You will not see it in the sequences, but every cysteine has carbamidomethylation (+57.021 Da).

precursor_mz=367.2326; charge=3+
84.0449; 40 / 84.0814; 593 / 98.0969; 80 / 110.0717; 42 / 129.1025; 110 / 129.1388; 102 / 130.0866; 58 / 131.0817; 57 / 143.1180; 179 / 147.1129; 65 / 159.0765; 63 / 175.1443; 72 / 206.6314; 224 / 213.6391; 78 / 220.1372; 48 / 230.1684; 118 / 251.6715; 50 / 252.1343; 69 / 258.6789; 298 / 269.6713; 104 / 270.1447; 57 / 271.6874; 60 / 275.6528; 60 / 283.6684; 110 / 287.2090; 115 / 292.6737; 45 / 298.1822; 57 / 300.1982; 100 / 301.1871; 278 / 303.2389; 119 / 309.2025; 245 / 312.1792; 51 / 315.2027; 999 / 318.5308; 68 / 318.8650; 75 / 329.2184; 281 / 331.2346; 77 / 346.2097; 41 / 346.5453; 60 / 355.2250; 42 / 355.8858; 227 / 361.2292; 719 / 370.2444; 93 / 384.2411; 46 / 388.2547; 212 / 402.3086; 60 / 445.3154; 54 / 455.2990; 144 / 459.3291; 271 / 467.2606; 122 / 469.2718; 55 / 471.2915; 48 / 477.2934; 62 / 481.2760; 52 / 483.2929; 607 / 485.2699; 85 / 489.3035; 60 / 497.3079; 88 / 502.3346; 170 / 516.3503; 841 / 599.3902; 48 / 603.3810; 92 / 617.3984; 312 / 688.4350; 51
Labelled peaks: no ion series assigned
Match: no peptide assigned
Precursor neutral mass: 1098.676 Da

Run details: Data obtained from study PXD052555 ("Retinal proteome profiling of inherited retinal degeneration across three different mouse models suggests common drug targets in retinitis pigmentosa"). Species: Mus musculus. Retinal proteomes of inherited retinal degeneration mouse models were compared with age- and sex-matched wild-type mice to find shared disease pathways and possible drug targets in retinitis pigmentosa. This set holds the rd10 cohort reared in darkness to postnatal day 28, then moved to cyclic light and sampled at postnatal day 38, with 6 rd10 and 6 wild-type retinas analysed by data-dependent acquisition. Sample details: material: retina; genotype: Pde6b rd10 homozygous; health: retinitis pigmentosa model; time: postnatal day 38; setting: dark rearing to postnatal day 28, then cyclic light rearing for 9 days; sex: male. Digestion protease: trypsin. Instrument used: Q Exactive. Fragmentation used: HCD.